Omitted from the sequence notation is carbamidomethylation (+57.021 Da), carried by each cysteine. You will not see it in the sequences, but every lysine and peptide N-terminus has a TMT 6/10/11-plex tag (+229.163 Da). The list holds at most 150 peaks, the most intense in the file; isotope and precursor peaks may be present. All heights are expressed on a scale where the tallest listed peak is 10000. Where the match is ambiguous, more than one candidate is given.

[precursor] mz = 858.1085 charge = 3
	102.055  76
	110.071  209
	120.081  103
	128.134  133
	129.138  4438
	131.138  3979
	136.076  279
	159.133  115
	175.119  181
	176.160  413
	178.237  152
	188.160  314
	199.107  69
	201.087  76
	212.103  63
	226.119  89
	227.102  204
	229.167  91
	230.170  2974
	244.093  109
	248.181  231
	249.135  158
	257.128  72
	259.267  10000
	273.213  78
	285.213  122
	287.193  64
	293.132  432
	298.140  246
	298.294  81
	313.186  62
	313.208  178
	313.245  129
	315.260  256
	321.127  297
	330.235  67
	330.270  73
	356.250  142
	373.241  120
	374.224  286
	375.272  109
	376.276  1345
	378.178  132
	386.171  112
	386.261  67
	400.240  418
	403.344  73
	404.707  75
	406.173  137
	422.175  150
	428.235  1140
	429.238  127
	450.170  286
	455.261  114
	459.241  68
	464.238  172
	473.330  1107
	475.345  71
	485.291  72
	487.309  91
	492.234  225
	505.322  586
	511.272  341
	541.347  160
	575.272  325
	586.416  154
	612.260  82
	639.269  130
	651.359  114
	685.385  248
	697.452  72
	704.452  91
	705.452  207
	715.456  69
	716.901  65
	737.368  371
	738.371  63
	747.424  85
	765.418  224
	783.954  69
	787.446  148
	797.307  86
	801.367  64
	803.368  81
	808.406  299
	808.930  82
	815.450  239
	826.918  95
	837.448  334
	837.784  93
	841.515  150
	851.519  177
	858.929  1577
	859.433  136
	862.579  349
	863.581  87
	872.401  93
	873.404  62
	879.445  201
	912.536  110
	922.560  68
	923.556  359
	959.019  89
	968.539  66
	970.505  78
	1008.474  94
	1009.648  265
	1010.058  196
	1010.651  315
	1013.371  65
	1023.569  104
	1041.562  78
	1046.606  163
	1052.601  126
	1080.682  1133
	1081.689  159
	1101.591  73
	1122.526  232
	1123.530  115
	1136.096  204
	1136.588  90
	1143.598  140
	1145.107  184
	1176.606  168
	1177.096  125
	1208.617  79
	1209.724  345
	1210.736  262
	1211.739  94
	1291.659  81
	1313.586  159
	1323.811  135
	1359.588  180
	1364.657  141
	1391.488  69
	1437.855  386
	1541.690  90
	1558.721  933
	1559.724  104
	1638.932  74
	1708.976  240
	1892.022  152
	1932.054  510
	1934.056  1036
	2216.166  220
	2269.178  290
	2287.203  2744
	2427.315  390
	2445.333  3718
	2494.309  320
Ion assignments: 129.14: reporter, 131.14: reporter, 230.17: whole tag, 376.28: y1, 428.24: b2-CH4SO, 1080.68: y5, 1934.06: y13, 505.32: y2, 862.58: y3, 1209.72: y6, 575.27: b3-CH4SO, 1010.65: y4 13C, 1009.65: y4, 1210.74: y6 13C, 492.23: b2, 464.24: a2, 1081.69: y5 13C, 128.13: reporter, 639.27: b3, 429.24: b2-CH4SO 13C, 120.08: imm. F, 1211.74: y6 13C2, 872.40: b6-CH4SO, 487.31: y2-H2O, 959.02: y13-NH3(2+), 863.58: y3 13C, 102.06: imm. E, 801.37: b5-CH4SO, 873.40: b6-CH4SO 13C
Match: M[Oxidation]DM[Oxidation]PEAAENLEAFKEK (prob. 0.90)
Mods: oxidation on M1 and oxidation on M3
Monoisotopic mass: 2571.3169 Da
Precursor error: -5.1 ppm
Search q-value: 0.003
Source protein: GTPase Obg (obg, P20964)
Residues: 284-299
Protein's organism: Bacillus subtilis
Neutral mass: 2571.304 Da
Order not shown by the fragments: M1-D2, P4-L10

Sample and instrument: Material from Bacillus subtilis PY79 was analysed. Conditions of this sample: strain: PY79; material: mature spores; extract: high pH reversed-phase peptide fraction; fraction: 2. Cleaved with trypsin. Measured on Orbitrap Fusion.